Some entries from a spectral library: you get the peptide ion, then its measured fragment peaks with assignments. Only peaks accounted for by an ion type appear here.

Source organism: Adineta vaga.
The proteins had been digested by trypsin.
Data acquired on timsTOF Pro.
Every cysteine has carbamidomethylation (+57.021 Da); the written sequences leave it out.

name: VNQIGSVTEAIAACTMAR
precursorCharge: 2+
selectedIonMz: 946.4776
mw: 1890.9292
MZ: [342.175,581.301,599.321,638.279,680.364,709.311,780.344,893.431,964.466,999.503,1194.557,1437.691,1792.876]
rel: [33,40,34,27,46,38,100,38,28,15,80,25,38]
annotation: ["b3+","b6-H2O+","b6+","y5+","b7-H2O+","y6+","y7+","y8+","y9+","b10+","y11+","y14+","y17+"]
Certainty: 0.99

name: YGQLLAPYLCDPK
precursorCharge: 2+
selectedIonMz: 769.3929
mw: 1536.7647
MZ: [244.167,299.171,349.152,389.152,412.257,434.241,462.236,519.226,547.326,558.298,575.319,618.366,632.308,646.359,649.265,795.374,892.423,945.450,963.460,1019.552,1076.545,1189.629,1300.672]
rel: [3,6,38,3,5,7,16,7,14,3,16,10,11,18,34,8,100,4,64,4,38,17,3]
annotation: ["y2+","GQL internal","b3+","LCD internal","GQLL internal","a4+","b4+","y4+","a5+","b5-NH3+","b5+","a6+","y5+","b6+","PYLCD internal","y6+","y7+","y8-H2O+","y8+","b9+","y9+","y10+","y11-NH3+"]
Certainty: 0.99

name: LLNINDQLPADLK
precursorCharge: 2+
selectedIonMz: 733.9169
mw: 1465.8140
MZ: [341.219,454.307,525.302,543.315,656.401,677.370,784.457,794.408,811.433,882.460,899.485,907.496,996.506,1013.528,1126.610,1240.651]
rel: [37,6,10,100,33,9,10,10,11,6,31,7,7,78,18,37]
annotation: ["b3+","b4+","y5-H2O+","y5+","y6+","y12++","y7+","b7-NH3+","b7+","y8-NH3+","y8+","b8-NH3+","y9-NH3+","y9+","y10+","y11+"]
Certainty: 0.99